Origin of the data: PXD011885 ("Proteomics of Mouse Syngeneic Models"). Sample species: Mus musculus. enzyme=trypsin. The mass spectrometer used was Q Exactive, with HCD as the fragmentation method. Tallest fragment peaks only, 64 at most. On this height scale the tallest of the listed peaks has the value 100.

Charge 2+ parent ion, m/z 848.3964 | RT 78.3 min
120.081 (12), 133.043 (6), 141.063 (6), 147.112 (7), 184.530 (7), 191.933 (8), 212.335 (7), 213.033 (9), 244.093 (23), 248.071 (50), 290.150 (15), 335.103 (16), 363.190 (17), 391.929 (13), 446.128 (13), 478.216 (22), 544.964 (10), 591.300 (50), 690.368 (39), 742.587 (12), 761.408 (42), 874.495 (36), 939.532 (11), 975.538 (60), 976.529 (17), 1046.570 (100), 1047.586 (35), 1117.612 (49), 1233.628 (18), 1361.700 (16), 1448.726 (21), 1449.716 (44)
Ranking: {"SC[+57.0215]SEDAATLAVIDSEK": "99%"}
Modifications: carbamidomethylation on C2 | Molecular formula: C68H114N18O30S | Precursor error: +6.7 ppm | Bonds covered: 12 of 15 | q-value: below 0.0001 | Stretches of unproven order: S1-C2, E4-D5, S14-E15
Ions assigned: y1 = 147.112, y3 = 363.190, y4 = 478.216, y5 = 591.300, y6 = 690.368, y7 = 761.408, y8 = 874.495, y9 = 975.538, y10 = 1046.570, y11 = 1117.612, y13 = 1361.700, y14 = 1448.726, b2 = 248.071, b3 = 335.103, Imm-C(cam) = 133.043